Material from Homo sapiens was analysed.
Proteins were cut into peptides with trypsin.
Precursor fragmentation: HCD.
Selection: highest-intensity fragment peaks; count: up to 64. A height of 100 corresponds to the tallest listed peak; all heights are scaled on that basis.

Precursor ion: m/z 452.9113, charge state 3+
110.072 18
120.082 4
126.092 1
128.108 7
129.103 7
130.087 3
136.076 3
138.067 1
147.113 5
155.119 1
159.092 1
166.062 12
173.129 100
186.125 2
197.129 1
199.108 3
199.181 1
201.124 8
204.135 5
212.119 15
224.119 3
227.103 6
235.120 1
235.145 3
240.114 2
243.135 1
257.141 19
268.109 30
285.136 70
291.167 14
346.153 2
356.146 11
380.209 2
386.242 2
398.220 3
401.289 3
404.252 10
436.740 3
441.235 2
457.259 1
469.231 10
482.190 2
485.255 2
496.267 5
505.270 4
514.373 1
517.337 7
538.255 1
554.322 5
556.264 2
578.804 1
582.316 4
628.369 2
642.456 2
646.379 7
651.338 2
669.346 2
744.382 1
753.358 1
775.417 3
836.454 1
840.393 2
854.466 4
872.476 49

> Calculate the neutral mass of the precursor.
First m/z − 1.00728, then × 3: 1355.712 Da.

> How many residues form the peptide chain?
12 amino acid residues.

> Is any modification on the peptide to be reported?
Yes, the peptide bears deamidation on Q7.

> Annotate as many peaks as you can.
- y1 +K, 147.113
- y2 +G, 204.135
- y3 +S, 291.167
- y4 +L, 404.252
- y5 +L, 517.337
- y6 +Q(+0.98), 646.379
- y7 +E, 775.417
- y8 +P, 872.476
- y8++, 436.740
- y9++ +H, 505.270
- y10++ +F, 578.804
- b2 +SL, 201.124
- b4 +FH, 485.255
- b7 +PEQ(+0.98), 840.393
- y1-H2O, 129.103
- y1-NH3, 130.087
- y2-H2O, 186.125
- y4-H2O, 386.242
- y6-H2O, 628.369
- y8-H2O, 854.466
- y9-H2O++, 496.267
- a2, 173.129
- a4, 457.259
- int. PE-CO, 199.108
- int. PE, 227.103
- int. HP, 235.120
- int. Q(+0.98)L, 243.135
- int. FH-CO, 257.141
- int. FH, 285.136
- int. PEQ(+0.98), 356.146
- int. LFH, 398.220
- int. PEQ(+0.98)L, 469.231
- int. PEQ(+0.98)LL, 582.316
- int. PEQ(+0.98)LLS, 669.346
- immonium H, 110.072
- immonium F, 120.082

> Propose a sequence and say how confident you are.
SLFHPEQ(+0.98)LLSGK (confidence 99%)

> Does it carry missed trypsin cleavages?
None were missed.